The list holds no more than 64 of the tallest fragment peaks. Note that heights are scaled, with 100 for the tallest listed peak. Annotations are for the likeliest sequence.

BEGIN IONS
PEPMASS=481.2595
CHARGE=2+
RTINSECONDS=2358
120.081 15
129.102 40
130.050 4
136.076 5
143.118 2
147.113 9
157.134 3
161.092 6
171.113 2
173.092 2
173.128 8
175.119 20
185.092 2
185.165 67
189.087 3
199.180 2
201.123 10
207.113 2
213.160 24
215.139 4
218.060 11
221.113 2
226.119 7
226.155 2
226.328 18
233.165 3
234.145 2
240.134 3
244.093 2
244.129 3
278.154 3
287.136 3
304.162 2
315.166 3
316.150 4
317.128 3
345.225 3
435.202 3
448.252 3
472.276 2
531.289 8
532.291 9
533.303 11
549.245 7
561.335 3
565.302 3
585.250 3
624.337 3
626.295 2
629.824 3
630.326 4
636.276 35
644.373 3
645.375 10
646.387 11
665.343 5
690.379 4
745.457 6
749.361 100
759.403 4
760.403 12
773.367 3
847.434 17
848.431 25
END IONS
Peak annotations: {"175.12": "y1 +R", "304.16": "y2 +E", "435.20": "y3 +M", "549.25": "y4 +N", "636.28": "y5 +S", "749.36": "y6 +L", "848.43": "y7 +V", "213.16": "b2 +IV", "287.14": "y2-NH3", "185.17": "a2", "315.17": "internal-LSN"}
Candidates:
#1 IVLSNMER (99%)
Elemental formula: C40H72N12O13S | Theoretical neutral mass: 960.5063 Da | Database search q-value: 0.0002 | Protein match: Inositol monophosphatase 1 (Impa1, P97697) | Protein positions: 174-181 | Species: Rattus norvegicus | Measured neutral mass: 960.504 Da | Residues the ladder does not order: none
Likely interfering peptide: LSDIGEGIR, 2+, precursor 480.26. Ions: b2 201.12, b3 316.15, y3 345.23, y5 531.29, y6 644.37, y7 759.40

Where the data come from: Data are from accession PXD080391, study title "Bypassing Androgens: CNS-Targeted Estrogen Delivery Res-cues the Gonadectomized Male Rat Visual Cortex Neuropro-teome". The sample analysed here came from Rattus norvegicus. Sample conditions: strain: Brown Norway; material: visual cortex; treatment: orchiectomy. Digestion enzyme: trypsin. These spectra were measured on Orbitrap Exploris 480.